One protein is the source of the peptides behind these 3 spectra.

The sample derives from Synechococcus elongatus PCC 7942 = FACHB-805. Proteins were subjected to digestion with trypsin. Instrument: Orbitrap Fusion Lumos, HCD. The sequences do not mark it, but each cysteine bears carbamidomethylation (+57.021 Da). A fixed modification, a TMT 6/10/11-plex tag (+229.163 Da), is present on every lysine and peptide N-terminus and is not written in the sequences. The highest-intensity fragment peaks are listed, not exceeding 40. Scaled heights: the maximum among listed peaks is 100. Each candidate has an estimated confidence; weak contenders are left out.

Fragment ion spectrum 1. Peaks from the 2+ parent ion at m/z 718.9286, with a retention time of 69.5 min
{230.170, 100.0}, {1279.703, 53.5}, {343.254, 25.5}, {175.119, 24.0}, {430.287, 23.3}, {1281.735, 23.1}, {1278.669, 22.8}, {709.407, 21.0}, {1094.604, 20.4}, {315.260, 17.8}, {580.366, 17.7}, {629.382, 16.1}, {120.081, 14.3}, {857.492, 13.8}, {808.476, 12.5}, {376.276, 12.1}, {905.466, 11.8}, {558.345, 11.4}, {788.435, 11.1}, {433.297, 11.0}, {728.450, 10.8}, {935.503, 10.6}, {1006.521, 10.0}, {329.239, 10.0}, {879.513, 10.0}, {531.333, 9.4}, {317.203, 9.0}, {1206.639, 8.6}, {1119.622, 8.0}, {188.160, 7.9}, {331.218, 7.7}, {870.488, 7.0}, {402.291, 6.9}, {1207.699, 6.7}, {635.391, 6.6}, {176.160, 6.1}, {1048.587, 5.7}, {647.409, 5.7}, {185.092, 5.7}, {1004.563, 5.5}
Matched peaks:
376.276,y1 +K
433.297,y2 +G
580.366,y3 +F
709.407,y4 +E
808.476,y5 +V
879.513,y6 +A
1094.604,y8 +SQ
343.254,b1 +I
430.287,b2 +S
558.345,b3 +Q
629.382,b4 +A
728.450,b5 +V
857.492,b6 +E
1004.563,b7 +F
315.260,a1
402.291,a2
120.081,immonium F
230.170,tag ion
Interpretation: ISQAVEFGK [99%]
Probably mixed in: TVTPGGAGPFFR/2 at m/z 718.40, with y1 175.119, b3 531.333, b8 870.488, y9 905.466, y10 1006.521

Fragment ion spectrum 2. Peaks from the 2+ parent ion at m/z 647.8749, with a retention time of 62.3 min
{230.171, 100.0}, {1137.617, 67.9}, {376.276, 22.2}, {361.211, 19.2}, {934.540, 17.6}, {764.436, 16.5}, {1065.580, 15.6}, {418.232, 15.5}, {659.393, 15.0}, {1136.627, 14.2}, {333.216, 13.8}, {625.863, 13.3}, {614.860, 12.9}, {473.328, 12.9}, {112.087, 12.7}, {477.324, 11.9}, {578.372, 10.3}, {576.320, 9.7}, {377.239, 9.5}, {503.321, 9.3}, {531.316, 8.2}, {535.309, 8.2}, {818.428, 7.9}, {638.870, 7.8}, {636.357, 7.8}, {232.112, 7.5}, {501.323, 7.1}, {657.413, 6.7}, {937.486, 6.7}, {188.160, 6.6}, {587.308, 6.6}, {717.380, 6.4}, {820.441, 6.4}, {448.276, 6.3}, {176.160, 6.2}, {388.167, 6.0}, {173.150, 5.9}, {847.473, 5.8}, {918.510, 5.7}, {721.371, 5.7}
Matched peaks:
376.276,y1 +K
477.324,y2 +T
578.372,y3 +T
764.436,y5 +DA
934.540,y7 +GI
361.211,b1 +M
418.232,b2 +G
531.316,b3 +I
717.380,b5 +DA
818.428,b6 +T
333.216,a1
503.321,a3
638.870,p-H2O(2+)
230.171,tag ion
Interpretation: MGIDATTK [99%]

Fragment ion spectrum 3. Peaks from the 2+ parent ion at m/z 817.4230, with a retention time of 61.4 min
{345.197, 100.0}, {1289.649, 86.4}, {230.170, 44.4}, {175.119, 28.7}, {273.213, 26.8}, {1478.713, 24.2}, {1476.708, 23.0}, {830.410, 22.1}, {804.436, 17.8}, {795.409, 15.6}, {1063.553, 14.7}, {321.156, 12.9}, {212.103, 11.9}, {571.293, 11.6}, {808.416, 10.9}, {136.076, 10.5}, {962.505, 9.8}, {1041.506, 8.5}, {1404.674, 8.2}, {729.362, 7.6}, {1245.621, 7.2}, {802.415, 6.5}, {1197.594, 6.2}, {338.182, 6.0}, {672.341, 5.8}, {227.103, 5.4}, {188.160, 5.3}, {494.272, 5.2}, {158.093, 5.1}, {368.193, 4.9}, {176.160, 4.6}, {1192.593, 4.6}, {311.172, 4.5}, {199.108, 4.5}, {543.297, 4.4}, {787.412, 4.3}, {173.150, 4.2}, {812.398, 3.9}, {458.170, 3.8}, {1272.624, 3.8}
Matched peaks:
175.119,y1 +R
338.182,y2 +Y
494.272,y4 +GV
804.436,y7 +PNV
962.505,y9 +GT
1063.553,y10 +T
1192.593,y11 +E
1289.649,y12 +P
345.197,b1 +D
571.293,b3 +PE
672.341,b4 +T
729.362,b5 +G
830.410,b6 +T
1041.506,b8 +PN
1197.594,b10 +VG
158.093,y1-NH3
321.156,y2-NH3
787.412,y7-NH3
1272.624,y12-NH3
812.398,b6-H2O
543.297,a3
802.415,a6
808.416,p-H2O(2+)
199.108,int TP
212.103,int PN
227.103,int PE
311.172,int PNV
368.193,int PNVG
136.076,immonium Y
230.170,tag ion
Interpretation: DPETGTPNVGVYR [99%]

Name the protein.
3-octaprenyl-4hydroxybenzoate decarboxylase (Synpcc7942_2588, Q31K01).

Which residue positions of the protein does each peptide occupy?
ISQAVEFGK (100-108), DPETGTPNVGVYR (164-176), MGIDATTK (445-452).

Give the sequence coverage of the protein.
The sequence coverage is 30 of 506 residues, equal to 6%.